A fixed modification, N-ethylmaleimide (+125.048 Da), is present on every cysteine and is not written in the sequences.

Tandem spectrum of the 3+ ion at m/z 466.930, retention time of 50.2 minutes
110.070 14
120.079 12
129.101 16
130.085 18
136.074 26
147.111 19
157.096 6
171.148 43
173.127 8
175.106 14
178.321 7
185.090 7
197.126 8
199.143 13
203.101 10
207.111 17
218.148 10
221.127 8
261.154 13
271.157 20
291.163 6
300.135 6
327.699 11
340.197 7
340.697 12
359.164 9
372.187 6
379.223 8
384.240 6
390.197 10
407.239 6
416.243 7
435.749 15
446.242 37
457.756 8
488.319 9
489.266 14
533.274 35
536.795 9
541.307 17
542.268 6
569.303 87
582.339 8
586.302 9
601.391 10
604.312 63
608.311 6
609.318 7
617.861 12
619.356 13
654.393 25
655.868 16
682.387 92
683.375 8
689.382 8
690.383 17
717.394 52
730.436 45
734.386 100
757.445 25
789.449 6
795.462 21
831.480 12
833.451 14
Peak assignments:
- 129.10: y1-H2O
- 130.09: y1-NH3
- 147.11: y1
- 218.15: y2
- 300.14: internal PMA
- 359.16: b3
- 446.24: y4
- 533.27: y5
- 541.31: a5
- 569.30: b5
- 586.30: y6-H2O
- 604.31: y6
- 654.39: a6
- 682.39: b6
- 717.39: y7
- 795.46: b7
Candidate sequences:
#1 SDRPIILASPMAK - 0.99
PTMs: none
Monoisotopic mass: 1397.7701 Da
Bonds covered: 8 of 12
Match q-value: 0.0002
Observed mass: 1397.768 Da
Peptide ends: one end was not made by the enzyme
Residues the ladder does not order: S1-R3, P4-I5, P10-M11

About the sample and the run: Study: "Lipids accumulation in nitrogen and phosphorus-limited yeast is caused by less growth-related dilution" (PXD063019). Organisms in this study: Yarrowia lipolytica and Rhodotorula toruloides. Conditions of this sample: strain: IFO0880; material: cells; method: label-free data-dependent acquisition, Orbitrap Fusion Lumos. Peptides were generated by digestion with trypsin. Fragmentation type: HCD.